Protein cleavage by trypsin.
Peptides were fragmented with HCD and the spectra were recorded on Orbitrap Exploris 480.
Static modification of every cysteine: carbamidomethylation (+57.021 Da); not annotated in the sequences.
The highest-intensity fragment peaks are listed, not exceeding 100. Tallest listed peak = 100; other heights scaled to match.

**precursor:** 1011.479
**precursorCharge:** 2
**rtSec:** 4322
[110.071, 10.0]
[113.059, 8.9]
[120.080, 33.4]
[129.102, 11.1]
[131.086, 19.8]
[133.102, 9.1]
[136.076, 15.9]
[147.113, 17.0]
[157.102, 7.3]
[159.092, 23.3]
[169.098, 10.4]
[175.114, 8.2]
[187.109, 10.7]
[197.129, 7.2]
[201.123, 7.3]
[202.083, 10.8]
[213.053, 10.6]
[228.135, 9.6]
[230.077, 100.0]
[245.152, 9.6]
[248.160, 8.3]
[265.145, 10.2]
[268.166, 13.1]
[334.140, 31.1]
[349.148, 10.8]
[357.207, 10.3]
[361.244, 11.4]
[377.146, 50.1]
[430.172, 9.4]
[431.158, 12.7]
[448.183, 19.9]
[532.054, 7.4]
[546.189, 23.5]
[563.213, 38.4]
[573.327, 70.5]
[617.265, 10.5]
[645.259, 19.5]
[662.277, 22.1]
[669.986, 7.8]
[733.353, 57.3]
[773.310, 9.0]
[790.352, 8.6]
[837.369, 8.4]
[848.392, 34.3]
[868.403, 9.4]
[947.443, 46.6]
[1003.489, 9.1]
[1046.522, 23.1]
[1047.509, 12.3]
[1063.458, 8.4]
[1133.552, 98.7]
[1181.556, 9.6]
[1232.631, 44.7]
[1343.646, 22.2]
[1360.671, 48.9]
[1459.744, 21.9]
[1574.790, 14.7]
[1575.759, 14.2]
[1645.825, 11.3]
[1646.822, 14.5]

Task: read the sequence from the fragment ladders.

Given a precursor m/z of 1011.479 and a charge of 2+, the neutral mass equals 2020.943 Da.

y series, C-terminal residue first, counted from water plus a proton (19.018):
y1 147.113: +128.095 = K
y2 248.160: +101.047 = T
y3 361.244: +113.084 = L/I
y5 573.327: +212.083 = a gap, perhaps D + P
y6 733.353: +160.026 = C(+57.02)
y7 848.392: +115.039 = D
y8 947.443: +99.051 = V
y9 1046.522: +99.079 = V
y10 1133.552: +87.030 = S
y11 1232.631: +99.079 = V
y12 1360.671: +128.040 = Q
y13 1459.744: +99.073 = V
y14 1574.790: +115.046 = D
y15 1645.825: +71.035 = A
Step from the final y ion to the whole peptide (MH+): 376.13 = an unresolved gap

b ladder (N-terminus first), start = proton (1.007):
b2 230.077: +229.070 = a gap, perhaps D + N
b3 377.146: +147.069 = F
b4 448.183: +71.037 = A
b5 563.213: +115.030 = D
b6 662.277: +99.064 = V
b7 790.352: +128.075 = Q

Sequence with mass gaps: [229.070 Da]FADVQVSVVDC[212.083 Da]LTK. L is written for L/I.

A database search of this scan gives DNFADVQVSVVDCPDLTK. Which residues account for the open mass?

The gap of 229.070 is DN, calculated 229.070.
The gap of 212.083 is PD, calculated 212.080.
The whole peptide comes to 2020.941 Da, against 2020.943 measured.

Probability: 0.99
Peak identities: 120.080 -> F immonium, 129.102 -> y(1)-H2O+, 147.113 -> y(1)+, 169.098 -> int(VS-H2O), 187.109 -> int(VS), 202.083 -> a(2)+, 213.053 -> b(2)-NH3+, 228.135 -> int(VQ), 230.077 -> b(2)+, 248.160 -> y(2)+, 334.140 -> int(FAD), 349.148 -> a(3)+, 361.244 -> y(3)+, 377.146 -> b(3)+, 430.172 -> b(4)-H2O+, 431.158 -> b(4)-NH3+, 448.183 -> b(4)+, 546.189 -> b(5)-NH3+, 563.213 -> b(5)+, 573.327 -> y(5)+, 645.259 -> b(6)-NH3+, 662.277 -> b(6)+, 733.353 -> y(6)+, 773.310 -> b(7)-NH3+, 790.352 -> b(7)+, 848.392 -> y(7)+, 947.443 -> y(8)+, 1046.522 -> y(9)+, 1133.552 -> y(10)+, 1232.631 -> y(11)+, 1343.646 -> y(12)-NH3+, 1360.671 -> y(12)+, 1459.744 -> y(13)+, 1574.790 -> y(14)+, 1645.825 -> y(15)+, 1646.822 -> y(15)+ M+1